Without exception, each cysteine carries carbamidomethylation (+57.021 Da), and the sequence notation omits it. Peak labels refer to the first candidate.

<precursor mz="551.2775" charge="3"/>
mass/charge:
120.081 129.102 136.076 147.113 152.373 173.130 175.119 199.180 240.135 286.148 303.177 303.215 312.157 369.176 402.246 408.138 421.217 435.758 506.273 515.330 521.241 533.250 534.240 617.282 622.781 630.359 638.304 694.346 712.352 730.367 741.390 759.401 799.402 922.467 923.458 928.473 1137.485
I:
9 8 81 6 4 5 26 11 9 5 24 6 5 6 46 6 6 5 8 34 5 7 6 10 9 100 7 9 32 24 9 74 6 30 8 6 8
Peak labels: 630.359 is y5, 136.076 is Y immonium, 759.401 is y6, 402.246 is y3, 515.330 is y4, 712.352 is b6-H2O, 922.467 is y7, 175.119 is y1, 303.177 is y2, 730.367 is b6, 617.282 is b5, 741.390 is y6-H2O, 240.135 is b2-H2O, 1137.485 is b9, 408.138 is internal YED, 369.176 is b3-H2O, 286.148 is y2-NH3
Candidate: EKETEIYEDIVQR
ID confidence: 99%
PTMs: none; Formula: C71H114N18O27; Mass error: +0.4 ppm; Share of listed intensity explained: 80%; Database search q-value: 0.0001; Protein match: Farnesyl pyrophosphate synthase (LOC113504364, A0A7E5WP20)

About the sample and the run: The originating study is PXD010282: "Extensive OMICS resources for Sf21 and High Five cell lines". The study covers Spodoptera frugiperda and Trichoplusia ni. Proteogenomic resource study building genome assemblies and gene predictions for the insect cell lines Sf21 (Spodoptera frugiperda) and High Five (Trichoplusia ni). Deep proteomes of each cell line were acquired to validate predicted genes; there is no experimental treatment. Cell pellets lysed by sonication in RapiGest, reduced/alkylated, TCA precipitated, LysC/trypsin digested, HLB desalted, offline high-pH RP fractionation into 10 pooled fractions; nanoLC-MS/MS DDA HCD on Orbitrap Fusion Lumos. Proteins were cut into peptides with trypsin. Processing: isotope clusters collapsed and converted to charge 1; other peaks left as measured.